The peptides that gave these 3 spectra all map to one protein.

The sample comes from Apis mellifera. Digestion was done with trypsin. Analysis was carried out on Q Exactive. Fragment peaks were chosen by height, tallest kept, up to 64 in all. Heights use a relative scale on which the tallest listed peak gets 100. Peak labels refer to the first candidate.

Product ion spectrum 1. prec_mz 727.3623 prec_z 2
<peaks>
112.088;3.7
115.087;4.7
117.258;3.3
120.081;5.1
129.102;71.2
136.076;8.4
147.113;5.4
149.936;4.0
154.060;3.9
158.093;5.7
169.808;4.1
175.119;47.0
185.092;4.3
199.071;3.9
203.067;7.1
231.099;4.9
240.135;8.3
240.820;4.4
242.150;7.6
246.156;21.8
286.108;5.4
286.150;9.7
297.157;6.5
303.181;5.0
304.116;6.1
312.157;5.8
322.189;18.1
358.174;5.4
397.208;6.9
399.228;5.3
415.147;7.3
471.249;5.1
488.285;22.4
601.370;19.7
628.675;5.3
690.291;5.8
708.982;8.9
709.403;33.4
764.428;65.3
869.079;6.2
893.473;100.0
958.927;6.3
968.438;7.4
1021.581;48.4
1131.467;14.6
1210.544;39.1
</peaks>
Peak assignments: 112.088 immonium R-NH3; 136.076 immonium Y; 158.093 y1-NH3; 175.119 y1; 203.067 b2; 231.099 TE internal; 246.156 y2; 286.108 b3-H2O; 304.116 b3; 358.174 y3-NH3; 415.147 b4-H2O; 471.249 y4-NH3; 488.285 y4; 601.370 y5; 690.291 b6; 764.428 y6; 893.473 y7; 1021.581 y8
Potential peptides:
1) SDTEKEYILEAR (near certain, 99%)

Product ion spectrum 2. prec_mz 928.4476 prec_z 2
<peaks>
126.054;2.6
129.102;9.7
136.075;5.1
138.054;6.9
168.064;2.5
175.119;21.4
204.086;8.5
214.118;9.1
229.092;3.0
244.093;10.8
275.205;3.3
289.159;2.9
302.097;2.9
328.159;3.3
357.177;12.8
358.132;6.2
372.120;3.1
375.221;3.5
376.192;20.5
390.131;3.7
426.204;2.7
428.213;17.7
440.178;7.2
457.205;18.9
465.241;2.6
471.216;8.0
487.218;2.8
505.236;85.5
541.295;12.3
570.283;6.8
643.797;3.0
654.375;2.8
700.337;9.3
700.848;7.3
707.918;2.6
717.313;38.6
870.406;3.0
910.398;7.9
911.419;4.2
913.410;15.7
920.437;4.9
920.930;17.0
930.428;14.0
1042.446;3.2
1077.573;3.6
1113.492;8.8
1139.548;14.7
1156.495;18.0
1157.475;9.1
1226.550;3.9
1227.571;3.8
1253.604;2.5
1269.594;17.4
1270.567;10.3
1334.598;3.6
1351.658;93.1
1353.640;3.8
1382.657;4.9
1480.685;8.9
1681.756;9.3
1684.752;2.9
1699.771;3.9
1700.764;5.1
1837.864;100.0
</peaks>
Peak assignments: 175.119 y1; 214.118 b2; 229.092 NN internal; 244.093 NE internal; 289.159 y2; 328.159 b3; 357.177 NEI internal; 358.132 NNE internal; 376.192 y3; 426.204 GRPD internal; 440.178 b4-NH3; 457.205 b4; 471.216 NNEI internal; 487.218 y4-H2O; 505.236 y4; 570.283 b5; 643.797 y11^2; 700.337 y12^2; 717.313 y6; 870.406 y15-NH3^2; 913.410 y8-NH3; 930.428 y8; 1042.446 y9-NH3; 1156.495 y10-NH3; 1269.594 y11-NH3; 1334.598 b12-NH3; 1351.658 b12; 1382.657 y12-NH3; 1480.685 b13; 1681.756 b15
Potential peptides:
1) VNNEIINEGRPDESNR (near certain, 99%)

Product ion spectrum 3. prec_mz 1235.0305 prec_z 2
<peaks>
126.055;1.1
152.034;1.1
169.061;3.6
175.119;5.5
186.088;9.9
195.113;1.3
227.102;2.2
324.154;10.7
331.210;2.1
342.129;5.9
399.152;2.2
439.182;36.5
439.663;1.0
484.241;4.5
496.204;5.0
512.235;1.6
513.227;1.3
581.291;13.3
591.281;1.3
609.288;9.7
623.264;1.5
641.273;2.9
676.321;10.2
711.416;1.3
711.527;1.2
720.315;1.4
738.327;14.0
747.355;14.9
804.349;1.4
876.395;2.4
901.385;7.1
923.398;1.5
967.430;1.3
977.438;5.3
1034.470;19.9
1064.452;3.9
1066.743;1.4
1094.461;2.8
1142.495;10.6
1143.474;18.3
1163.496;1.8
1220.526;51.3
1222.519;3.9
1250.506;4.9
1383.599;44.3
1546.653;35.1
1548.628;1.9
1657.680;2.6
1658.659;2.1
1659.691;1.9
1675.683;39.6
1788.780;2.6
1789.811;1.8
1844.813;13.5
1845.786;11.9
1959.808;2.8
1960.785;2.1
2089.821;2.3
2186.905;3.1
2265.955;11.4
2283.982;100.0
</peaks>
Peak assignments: 169.061 b2-NH3; 175.119 y1; 186.088 b2; 195.113 PP internal; 227.102 PE internal; 324.154 PPE internal; 331.210 y3; 342.129 PED internal; 399.152 PEDG internal; 439.182 PPED internal; 496.204 PPEDG internal; 512.235 PEDGI internal; 609.288 PPEDGI internal; 641.273 PEDGIE internal; 676.321 y6; 747.355 y7; 876.395 y8; 923.398 b9; 977.438 y9; 1034.470 y10; 1142.495 y21^2; 1163.496 y11; 1220.526 y12; 1383.599 y13; 1546.653 y14; 1657.680 y15-H2O; 1658.659 y15-NH3; 1675.683 y15; 1788.780 y16; 1845.786 y17; 1960.785 b19-H2O; 2186.905 y20; 2265.955 y21-H2O; 2283.982 y21
Potential peptides:
1) GQPPEDGIEYYGEGTEAGQC[Carbamidomethyl]GVR (near certain, 99%)

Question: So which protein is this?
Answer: Fasciclin-3 isoform X1 (LOC724243, A0A7M7MS10).

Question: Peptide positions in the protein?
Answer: GQPPEDGIEYYGEGTEAGQCGVR (82-104), VNNEIINEGRPDESNR (284-299), SDTEKEYILEAR (325-336).

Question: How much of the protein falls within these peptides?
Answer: The peptides cover 51 of the 572 residues, i.e. 9%.